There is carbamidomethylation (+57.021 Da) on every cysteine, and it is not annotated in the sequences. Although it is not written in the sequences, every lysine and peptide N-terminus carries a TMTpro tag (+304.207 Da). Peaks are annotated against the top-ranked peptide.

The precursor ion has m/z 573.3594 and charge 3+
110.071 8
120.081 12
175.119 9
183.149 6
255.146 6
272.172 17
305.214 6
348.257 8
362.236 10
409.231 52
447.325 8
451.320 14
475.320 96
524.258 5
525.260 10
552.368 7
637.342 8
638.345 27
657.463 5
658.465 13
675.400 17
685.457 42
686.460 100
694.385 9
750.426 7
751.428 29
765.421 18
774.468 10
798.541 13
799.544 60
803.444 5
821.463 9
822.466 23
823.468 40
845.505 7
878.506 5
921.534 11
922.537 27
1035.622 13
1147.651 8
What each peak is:
- 175.119: y1 +R
- 272.172: y2 +P
- 409.231: y3 +H
- 524.258: y4 +D
- 637.342: y5 +L
- 750.426: y6 +L
- 821.463: y7 +A
- 362.236: b1 +G
- 475.320: b2 +L
- 685.457: b4 +PL
- 798.541: b5 +L
- 255.146: y2-NH3
- 447.325: a2
- 657.463: a4
- 110.071: Imm-H
- 305.214: tag ion
Peptide call: GLPLLVALLDHPR, 99%
PTMs: only the fixed ones; Molecular formula: C74[13C]7H137N19[15N]2O19; Calculated mass: 1717.0575 Da; Error: -0.7 ppm; Bonds covered: 11 of 12; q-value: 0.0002; Neutral mass: 1717.056 Da; Residues whose order the peaks leave open: P3-L4

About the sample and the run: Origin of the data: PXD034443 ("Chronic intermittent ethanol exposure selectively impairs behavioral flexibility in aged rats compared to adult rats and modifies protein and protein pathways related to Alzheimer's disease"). Source organism: Rattus norvegicus. Experimental condition: material: hippocampus; time: aged (70 weeks old at start); tmt mix: ethanol gavage and water gavage rats; fraction: 4. The proteins were cleaved with trypsin. The instrument used was Q Exactive HF.